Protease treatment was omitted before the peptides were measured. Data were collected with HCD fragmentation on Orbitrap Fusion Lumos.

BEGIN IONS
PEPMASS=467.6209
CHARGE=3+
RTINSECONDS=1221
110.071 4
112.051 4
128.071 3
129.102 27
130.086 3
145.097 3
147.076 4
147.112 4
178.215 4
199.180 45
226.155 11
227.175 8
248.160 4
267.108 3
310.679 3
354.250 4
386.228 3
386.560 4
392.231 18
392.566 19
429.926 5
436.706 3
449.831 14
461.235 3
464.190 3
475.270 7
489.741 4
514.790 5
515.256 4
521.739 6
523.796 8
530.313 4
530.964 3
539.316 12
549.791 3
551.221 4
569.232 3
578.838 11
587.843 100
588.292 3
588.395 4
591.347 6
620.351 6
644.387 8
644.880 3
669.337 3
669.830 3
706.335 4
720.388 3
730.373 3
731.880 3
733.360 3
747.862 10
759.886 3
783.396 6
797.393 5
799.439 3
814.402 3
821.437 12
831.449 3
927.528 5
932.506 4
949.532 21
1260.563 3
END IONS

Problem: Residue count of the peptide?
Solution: A total of 12 residues.

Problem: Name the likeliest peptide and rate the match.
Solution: LLPKKTESQKTK
Assignment confidence: near certain

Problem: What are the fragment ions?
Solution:
129.102 → y1-H2O
130.086 → y1-NH3
147.112 → y1
199.180 → a2
226.155 → internal PK
227.175 → b2
248.160 → y2
354.250 → internal PKK
392.231 → y10(3+)
392.566 → y10(3+) iso1
429.926 → y11(3+)
475.270 → y8(2+)
530.313 → y9-H2O(2+)
539.316 → y9(2+)
578.838 → y10-H2O(2+)
587.843 → y10(2+)
591.347 → y5
644.387 → y11(2+)
720.388 → y6
821.437 → y7
932.506 → y8-NH3
949.532 → y8